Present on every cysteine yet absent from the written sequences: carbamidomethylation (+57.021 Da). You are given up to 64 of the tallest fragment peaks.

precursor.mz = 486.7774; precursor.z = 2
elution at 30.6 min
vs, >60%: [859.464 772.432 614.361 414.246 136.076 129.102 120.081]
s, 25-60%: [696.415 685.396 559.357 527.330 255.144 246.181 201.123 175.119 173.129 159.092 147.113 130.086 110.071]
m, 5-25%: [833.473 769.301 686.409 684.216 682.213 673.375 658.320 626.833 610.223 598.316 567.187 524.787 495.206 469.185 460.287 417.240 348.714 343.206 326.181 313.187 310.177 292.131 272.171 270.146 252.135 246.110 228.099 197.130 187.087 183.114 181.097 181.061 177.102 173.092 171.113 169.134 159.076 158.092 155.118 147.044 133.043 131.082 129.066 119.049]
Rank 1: LSSASIAAPR
Estimated probability: 99%
Modifications: none
Precursor mass error: +0.3 ppm
Cleavages seen: 9 of 9
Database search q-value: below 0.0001
Source protein: Neurocan (NCAN, G1U0U6)
Location: 87-96
Protein's organism: Oryctolagus cuniculus
Explained peaks:
158.092  y1-NH3
173.129  a2
175.119  y1
183.114  b2-H2O
201.123  b2
228.099  int SSA-H2O
246.110  int SSA
255.144  y2-NH3
270.146  b3-H2O
272.171  y2
326.181  y3-NH3
343.206  y3
414.246  y4
527.330  y5
614.361  y6
685.396  y7
772.432  y8
859.464  y9
Likely co-fragmented peptide: YQCDEGFSQHHVATIR [z=4] - b2 292.131, y4 460.287, y5 559.357, b4 567.187, y6 696.415, y7 833.473

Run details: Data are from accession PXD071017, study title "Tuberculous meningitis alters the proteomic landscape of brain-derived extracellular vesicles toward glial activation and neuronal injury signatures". The sample originates from Oryctolagus cuniculus. Recorded for this sample: material: brain-derived extracellular vesicles. enzyme=trypsin. The instrument in this experiment was Orbitrap Exploris 240.